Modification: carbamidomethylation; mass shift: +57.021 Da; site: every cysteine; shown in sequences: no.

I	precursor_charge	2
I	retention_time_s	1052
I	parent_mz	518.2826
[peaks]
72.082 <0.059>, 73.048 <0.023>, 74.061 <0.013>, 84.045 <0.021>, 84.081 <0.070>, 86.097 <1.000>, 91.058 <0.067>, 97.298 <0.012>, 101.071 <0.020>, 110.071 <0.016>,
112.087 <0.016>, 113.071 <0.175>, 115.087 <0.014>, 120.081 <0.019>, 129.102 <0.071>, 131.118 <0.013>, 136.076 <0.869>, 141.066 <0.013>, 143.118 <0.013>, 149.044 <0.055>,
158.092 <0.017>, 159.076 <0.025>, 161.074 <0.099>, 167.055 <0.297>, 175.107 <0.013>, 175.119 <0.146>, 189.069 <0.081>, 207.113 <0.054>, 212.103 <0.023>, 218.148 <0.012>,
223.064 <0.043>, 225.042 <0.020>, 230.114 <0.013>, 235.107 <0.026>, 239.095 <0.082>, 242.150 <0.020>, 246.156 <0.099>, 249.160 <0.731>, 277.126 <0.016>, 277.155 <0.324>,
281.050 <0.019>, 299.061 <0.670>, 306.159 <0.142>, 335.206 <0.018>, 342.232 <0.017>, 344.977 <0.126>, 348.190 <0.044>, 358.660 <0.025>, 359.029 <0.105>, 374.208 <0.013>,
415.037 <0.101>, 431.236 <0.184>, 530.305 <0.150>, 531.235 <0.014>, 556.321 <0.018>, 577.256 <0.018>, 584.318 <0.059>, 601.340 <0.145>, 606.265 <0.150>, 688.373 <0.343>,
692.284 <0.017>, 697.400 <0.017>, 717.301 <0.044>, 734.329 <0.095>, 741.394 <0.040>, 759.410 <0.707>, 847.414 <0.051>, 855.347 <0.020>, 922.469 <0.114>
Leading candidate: LYASAVGQAR - 99%
Explained intensity: 64% | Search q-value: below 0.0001 | Organism: Caulobacter vibrioides | Order not fixed by the main ion series: G7-Q8
Ions assigned: 175.119 y1, 246.156 y2, 431.236 y4, 530.305 y5, 601.340 y6, 688.373 y7, 759.410 y8, 922.469 y9, 277.155 b2, 348.190 b3, 158.092 y1-NH3, 584.318 y6-NH3, 741.394 y8-H2O, 249.160 a2, 141.066 internal AS-H2O, 159.076 internal AS, 207.113 internal YA-CO, 212.103 internal ASA-H2O, 230.114 internal ASA, 235.107 internal YA, 72.082 imm(V), 84.045 imm(Q-NH3), 86.097 imm(L/I), 101.071 imm(Q), 112.087 imm(R-NH3), 136.076 imm(Y)

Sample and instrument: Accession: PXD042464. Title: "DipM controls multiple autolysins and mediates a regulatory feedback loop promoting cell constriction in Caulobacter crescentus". Sample: Caulobacter vibrioides. Experimental condition: strain: NA1000 derivative; material: cells; extract: anti-FLAG co-immunoprecipitation after formaldehyde crosslinking. enzyme=trypsin. Instrument: Q Exactive Plus, HCD.